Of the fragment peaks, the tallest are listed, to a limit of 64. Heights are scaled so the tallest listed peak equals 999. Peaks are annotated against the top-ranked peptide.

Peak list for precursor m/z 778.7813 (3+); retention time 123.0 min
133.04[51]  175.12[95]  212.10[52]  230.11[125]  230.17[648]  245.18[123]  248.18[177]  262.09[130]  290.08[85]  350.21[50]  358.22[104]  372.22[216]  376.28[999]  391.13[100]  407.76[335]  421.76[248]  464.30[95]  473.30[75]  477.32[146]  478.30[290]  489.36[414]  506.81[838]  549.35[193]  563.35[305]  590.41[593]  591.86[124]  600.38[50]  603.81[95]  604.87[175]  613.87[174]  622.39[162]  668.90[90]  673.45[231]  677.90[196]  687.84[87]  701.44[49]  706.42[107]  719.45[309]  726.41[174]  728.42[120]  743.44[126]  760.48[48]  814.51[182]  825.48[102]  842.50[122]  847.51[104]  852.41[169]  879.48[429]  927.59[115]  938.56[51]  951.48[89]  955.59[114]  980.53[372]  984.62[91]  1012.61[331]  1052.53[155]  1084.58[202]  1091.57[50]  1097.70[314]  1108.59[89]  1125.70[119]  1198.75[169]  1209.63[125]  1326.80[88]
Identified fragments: imm. C(cam) 133.04 | int QT-H2O 212.10 | int QT 230.11 | cleaved tag 230.17 | y2++ 245.18 | int TC(+57.02) 262.09 | int C(+57.02)E 290.08 | b4++ 372.22 | y1 376.28 | int TC(+57.02)E 391.13 | b5++ 421.76 | b6++ 478.30 | y2 489.36 | b7++ 506.81 | b8++ 563.35 | y3 590.41 | b9-H2O++ 604.87 | b9++ 613.87 | b10-H2O++ 668.90 | b10++ 677.90 | y4-H2O 701.44 | y4 719.45 | b4-NH3 726.41 | b11++ 728.42 | b4 743.44 | a5 814.51 | b5-NH3 825.48 | b5 842.50 | y5 879.48 | a6 927.59 | b6-NH3 938.56 | b6 955.59 | y6 980.53 | a7 984.62 | b7 1012.61 | a8 1097.70 | y7 1108.59 | b8 1125.70 | y8 1209.63
Peptide call: (+229.16)-RQTQVLGLTQTC(+57.02)ETLK(+229.16), near certain, 99%
PTMs: a TMT 6/10/11-plex tag on the N-terminus, carbamidomethylation on C12 and a TMT 6/10/11-plex tag on K16; Molecular formula: C94[13C]8H178N26[15N]2O31S; Precursor mass error: +3.3 ppm; Share of listed intensity explained: 74%; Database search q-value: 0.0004; From protein: Integrin alpha-M (ITGAM, P11215); Position in protein: 700-715; Order not fixed by the main ion series: R1-Q4

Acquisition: Origin (species): Homo sapiens. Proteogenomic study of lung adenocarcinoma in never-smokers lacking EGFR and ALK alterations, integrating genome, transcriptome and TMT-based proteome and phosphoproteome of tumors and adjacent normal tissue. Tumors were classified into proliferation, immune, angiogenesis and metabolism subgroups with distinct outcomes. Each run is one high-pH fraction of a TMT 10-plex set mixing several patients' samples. Experimental condition: material: lung tissue; clinical group: never-smoker lung adenocarcinoma without EGFR or ALK alteration; extract: tryptic peptides, high-pH reversed-phase fraction, global proteome; fraction: 2. Digestion was done with trypsin. Fragment spectra were generated by HCD and measured on Q Exactive.